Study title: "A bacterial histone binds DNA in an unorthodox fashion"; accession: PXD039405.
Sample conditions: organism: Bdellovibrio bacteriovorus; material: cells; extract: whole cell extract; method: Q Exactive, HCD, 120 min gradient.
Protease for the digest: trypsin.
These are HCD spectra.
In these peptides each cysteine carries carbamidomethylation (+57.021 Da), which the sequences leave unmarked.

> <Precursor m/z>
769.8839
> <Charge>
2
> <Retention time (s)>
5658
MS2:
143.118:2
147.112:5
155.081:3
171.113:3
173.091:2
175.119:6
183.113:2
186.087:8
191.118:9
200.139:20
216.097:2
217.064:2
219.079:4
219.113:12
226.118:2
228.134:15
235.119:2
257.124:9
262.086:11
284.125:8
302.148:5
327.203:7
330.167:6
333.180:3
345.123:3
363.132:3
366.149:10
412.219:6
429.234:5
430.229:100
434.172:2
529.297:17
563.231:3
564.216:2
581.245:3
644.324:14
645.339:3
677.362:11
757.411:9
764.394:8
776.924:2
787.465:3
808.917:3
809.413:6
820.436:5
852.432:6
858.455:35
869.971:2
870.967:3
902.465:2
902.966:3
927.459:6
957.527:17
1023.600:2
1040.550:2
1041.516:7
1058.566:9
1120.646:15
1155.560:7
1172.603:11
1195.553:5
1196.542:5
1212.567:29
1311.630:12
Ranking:
  NLVGNNYSPYLER (confidence 99%)
PTMs: none | Elemental formula: C68H103N19O22 | Intensity explained: 22% | Cleavages seen: 6 of 12 | Source protein: Adventurous gliding motility protein U (B9G79_14345, A0A1Z3NB59) | Observed mass: 1537.753 Da
Peak assignments:
- y1, 175.119
- a2, 200.139
- b2, 228.134
- b3, 327.203
- y5, 677.362
- y6, 764.394
- y7, 927.459
- y10-17, 1195.553
- y10, 1212.567
- y11, 1311.630
Probable co-eluting peptide: FAM[Oxidation]NTVTLDVPGEK/2 at m/z 769.38, with y1 147.112, b2 219.113, y3 333.180, b3 366.149, y4 430.229, y5 529.297, y6 644.324, y7 757.411, y8 858.455, y9 957.527, y10 1058.566